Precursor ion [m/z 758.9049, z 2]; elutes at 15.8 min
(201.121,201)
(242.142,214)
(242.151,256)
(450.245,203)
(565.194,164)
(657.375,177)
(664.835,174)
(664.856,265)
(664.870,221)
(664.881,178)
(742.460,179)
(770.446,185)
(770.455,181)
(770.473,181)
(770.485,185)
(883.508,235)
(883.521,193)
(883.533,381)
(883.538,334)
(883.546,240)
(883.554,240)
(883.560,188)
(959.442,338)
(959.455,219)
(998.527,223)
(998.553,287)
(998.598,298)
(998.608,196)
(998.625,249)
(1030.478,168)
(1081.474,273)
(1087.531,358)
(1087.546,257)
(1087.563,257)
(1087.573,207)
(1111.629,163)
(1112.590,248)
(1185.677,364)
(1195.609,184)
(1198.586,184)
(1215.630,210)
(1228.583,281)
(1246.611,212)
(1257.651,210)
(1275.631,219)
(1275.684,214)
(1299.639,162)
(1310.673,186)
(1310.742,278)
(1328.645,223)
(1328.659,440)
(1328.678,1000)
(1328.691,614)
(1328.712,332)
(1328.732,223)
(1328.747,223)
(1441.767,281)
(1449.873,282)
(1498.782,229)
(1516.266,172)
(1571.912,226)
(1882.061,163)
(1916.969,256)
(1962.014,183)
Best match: IQGTRTIIDNTDLG
Confidence: 99%
Elemental formula: C63H109N19O24
Share of listed intensity explained: 24%
Backbone bonds with an ion: 8 of 13
Protein match: Mitochondrial outer membrane protein SLC25A46 (SLC25A46, Q96AG3)
Location: 343-356
Protein's organism: Homo sapiens
Peaks accounted for:
(201.121,201) n/a
(242.142,214) n/a
(242.151,256) b2
(450.245,203) n/a
(565.194,164) n/a
(657.375,177) b6
(664.835,174) b12 2+
(664.856,265) n/a
(664.870,221) n/a
(664.881,178) n/a
(742.460,179) a7
(770.446,185) n/a
(770.455,181) b7
(770.473,181) n/a
(770.485,185) n/a
(883.508,235) n/a
(883.521,193) n/a
(883.533,381) n/a
(883.538,334) b8
(883.546,240) n/a
(883.554,240) n/a
(883.560,188) n/a
(959.442,338) n/a
(959.455,219) n/a
(998.527,223) n/a
(998.553,287) b9
(998.598,298) n/a
(998.608,196) n/a
(998.625,249) n/a
(1030.478,168) n/a
(1081.474,273) n/a
(1087.531,358) n/a
(1087.546,257) n/a
(1087.563,257) n/a
(1087.573,207) n/a
(1111.629,163) n/a
(1112.590,248) b10
(1185.677,364) n/a
(1195.609,184) b11-H2O
(1198.586,184) n/a
(1215.630,210) n/a
(1228.583,281) n/a
(1246.611,212) n/a
(1257.651,210) y12-H2O
(1275.631,219) y12
(1275.684,214) n/a
(1299.639,162) n/a
(1310.673,186) b12-H2O
(1310.742,278) n/a
(1328.645,223) n/a
(1328.659,440) n/a
(1328.678,1000) b12
(1328.691,614) n/a
(1328.712,332) n/a
(1328.732,223) n/a
(1328.747,223) n/a
(1441.767,281) b13
(1449.873,282) n/a
(1498.782,229) n/a
(1516.266,172) n/a
(1571.912,226) n/a
(1882.061,163) n/a
(1916.969,256) n/a
(1962.014,183) n/a

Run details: The material is from Homo sapiens. Sample conditions: run type: fraction series; strain: IHW09060; material: HLA-homozygous B lymphoblastoid cells; medium: RPMI with 15% fetal bovine serum and sodium pyruvate; extract: HLA-DQ-bound peptides (SPVL3 antibody affinity eluate); fraction: RP-HPLC fraction 19. Enzyme field: none; sample not digested. MS used: TripleTOF 5600.